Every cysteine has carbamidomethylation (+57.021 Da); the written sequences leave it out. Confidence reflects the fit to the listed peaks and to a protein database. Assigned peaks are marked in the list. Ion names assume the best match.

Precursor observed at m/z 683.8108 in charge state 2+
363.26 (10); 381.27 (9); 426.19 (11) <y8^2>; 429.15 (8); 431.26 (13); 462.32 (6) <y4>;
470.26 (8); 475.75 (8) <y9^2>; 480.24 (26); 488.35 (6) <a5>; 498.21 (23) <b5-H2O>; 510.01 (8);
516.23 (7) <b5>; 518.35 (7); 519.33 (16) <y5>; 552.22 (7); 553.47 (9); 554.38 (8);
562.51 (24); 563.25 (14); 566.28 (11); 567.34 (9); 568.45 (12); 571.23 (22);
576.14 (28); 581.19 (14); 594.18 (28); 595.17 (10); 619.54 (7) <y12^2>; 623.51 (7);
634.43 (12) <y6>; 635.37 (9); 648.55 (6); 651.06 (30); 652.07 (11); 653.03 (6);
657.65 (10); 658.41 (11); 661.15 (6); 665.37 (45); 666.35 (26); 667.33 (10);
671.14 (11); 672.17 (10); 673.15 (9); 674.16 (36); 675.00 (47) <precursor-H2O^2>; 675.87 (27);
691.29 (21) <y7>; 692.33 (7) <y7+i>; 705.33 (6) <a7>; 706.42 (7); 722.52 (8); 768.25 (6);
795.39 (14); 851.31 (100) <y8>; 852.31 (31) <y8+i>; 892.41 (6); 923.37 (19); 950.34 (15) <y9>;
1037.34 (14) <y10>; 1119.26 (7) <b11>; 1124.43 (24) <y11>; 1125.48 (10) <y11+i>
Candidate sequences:
- EISSVCGN(+0.98)GDVTK (98%)
Modifications: deamidation on N8; Theoretical neutral mass: 1365.6082 Da; Precursor mass error: -0.9 ppm; Bonds covered: 10 of 12; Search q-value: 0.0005

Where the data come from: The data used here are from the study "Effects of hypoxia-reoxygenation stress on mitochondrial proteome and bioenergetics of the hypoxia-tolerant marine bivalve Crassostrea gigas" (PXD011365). Species of origin: Magallana gigas. Experimental condition: material: gill mitochondria; extract: phosphoprotein-enriched mitochondrial proteins. Digestion protease: trypsin. The fragments were produced by CID. Fragment masses are of low resolution, good to about 0.5 m/z.